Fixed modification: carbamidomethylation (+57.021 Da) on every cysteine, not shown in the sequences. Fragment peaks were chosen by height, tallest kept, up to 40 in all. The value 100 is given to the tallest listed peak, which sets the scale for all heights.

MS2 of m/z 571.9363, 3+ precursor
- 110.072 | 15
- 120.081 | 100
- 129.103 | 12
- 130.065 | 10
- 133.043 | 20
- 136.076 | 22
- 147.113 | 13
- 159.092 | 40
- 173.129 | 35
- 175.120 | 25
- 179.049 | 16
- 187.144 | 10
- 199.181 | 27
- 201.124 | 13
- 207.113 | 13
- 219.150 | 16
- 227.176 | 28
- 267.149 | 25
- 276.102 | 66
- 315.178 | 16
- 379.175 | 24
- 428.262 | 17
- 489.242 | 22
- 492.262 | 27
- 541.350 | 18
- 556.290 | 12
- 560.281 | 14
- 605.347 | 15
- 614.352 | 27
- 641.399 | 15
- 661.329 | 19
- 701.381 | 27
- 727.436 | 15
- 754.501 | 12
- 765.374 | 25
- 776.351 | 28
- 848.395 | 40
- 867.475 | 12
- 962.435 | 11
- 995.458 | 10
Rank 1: VFANTDDSVCLLGM(+15.99)R
How sure: high, 90%
Modified residues: oxidation on M14 | Molecular formula: C71H116N20O25S2 | Precursor mass error: +0.5 ppm | Backbone bonds with an ion: 5 of 14 | Source protein: ATP-dependent 6-phosphofructokinase (PFKP, A0A8V0XHN0) | Neutral mass: 1712.787 Da
Peak annotations: 120.081 immonium F | 133.043 immonium C(cam) | 175.120 y1 | 219.150 a2 | 315.178 y3-CH4SO | 379.175 y3 | 428.262 y4-CH4SO | 492.262 y4 | 541.350 y5-CH4SO | 605.347 y5 | 701.381 y6-CH4SO | 765.374 y6

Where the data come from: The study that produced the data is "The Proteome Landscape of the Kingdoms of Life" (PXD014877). Sample details: organism: Gallus gallus; fraction: high-pH fraction 7. Protease used: trypsin. How were the spectra acquired? On Q Exactive, using HCD.